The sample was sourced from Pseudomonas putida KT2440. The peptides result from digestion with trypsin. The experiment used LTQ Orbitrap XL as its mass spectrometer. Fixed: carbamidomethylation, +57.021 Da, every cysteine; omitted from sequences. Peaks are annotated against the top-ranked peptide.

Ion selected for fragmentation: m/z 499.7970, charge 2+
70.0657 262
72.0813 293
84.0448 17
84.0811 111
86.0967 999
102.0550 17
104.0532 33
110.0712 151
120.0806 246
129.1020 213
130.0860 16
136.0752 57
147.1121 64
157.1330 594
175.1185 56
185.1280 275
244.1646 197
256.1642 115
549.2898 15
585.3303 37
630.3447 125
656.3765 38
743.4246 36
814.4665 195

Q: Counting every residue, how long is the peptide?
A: Length: 10 residues.

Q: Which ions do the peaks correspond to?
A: 147.1121 -> y1 +K, 244.1646 -> y2 +P, 630.3447 -> y6, 743.4246 -> y7 +L, 814.4665 -> y8 +A, 185.1280 -> b2 +AI, 256.1642 -> b3 +A, 129.1020 -> y1-H2O, 130.0860 -> y1-NH3, 157.1330 -> a2, 70.0657 -> immonium P, 84.0448 -> immonium E-H2O, 84.0811 -> immonium K-NH3, 86.0967 -> immonium L/I, 102.0550 -> immonium E

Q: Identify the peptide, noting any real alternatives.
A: AIALSIGEPK (99%)

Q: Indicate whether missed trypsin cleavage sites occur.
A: None were missed.

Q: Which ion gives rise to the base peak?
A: The identity of the m/z 86.0967 peak is immonium L/I: the immonium ion of leucine or isoleucine.

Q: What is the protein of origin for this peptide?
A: N-succinyl-L,L-diaminopimelate aminotransferase alternative (dapC, Q88MI3), residues 31 to 40.